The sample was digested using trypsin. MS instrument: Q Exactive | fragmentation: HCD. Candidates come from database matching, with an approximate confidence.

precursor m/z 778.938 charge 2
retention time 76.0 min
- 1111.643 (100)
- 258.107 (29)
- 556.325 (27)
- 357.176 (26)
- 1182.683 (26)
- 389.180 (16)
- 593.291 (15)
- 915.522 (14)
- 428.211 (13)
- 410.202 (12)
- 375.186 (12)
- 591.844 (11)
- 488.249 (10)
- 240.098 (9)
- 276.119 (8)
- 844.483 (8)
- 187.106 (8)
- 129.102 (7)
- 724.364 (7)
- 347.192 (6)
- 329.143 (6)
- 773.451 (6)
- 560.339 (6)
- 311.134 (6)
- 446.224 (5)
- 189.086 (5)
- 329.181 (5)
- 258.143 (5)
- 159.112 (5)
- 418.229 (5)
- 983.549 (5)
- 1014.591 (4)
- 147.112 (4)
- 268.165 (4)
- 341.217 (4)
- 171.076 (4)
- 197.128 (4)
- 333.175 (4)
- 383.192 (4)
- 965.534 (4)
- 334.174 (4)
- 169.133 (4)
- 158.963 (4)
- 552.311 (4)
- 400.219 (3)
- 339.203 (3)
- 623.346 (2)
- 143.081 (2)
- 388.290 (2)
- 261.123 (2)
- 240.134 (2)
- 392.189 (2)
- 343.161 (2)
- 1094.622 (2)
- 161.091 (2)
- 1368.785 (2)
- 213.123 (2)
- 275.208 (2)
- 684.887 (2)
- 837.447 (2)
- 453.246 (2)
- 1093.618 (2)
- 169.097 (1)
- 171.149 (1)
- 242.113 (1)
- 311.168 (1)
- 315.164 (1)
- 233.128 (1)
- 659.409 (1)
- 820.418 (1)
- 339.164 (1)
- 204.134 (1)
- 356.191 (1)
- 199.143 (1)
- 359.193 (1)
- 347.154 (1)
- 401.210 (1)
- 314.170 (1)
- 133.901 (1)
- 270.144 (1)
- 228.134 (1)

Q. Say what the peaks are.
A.
mz,ion
129.102,y1-H2O
143.081,internal AA
147.112,y1
159.112,internal SV-CO
161.091,a2
169.097,internal AP
169.133,internal PV-CO
171.076,b2-H2O
187.106,internal SV
189.086,b2
197.128,internal PV
240.134,internal SVA-H2O
258.107,b3-H2O
258.143,internal SVA
268.165,internal VAP
275.208,y2
276.119,b3
339.203,internal APVA
347.192,a4
356.191,internal VAAN
357.176,b4-H2O
359.193,internal TSVA
375.186,b4
388.290,y3
418.229,a5
428.211,b5-H2O
446.224,b5
453.246,internal PVAAN
552.311,internal PVAANV
556.325,y11++
560.339,y5
591.844,y12++
659.409,y6
684.887,y14++
773.451,y7
844.483,y8
915.522,y9
1014.591,y10
1094.622,y11-NH3
1111.643,y11
1182.683,y12
1368.785,y14

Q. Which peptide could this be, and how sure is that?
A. STSVAPVAANVGDLKK
Conf.: high
Other contenders: none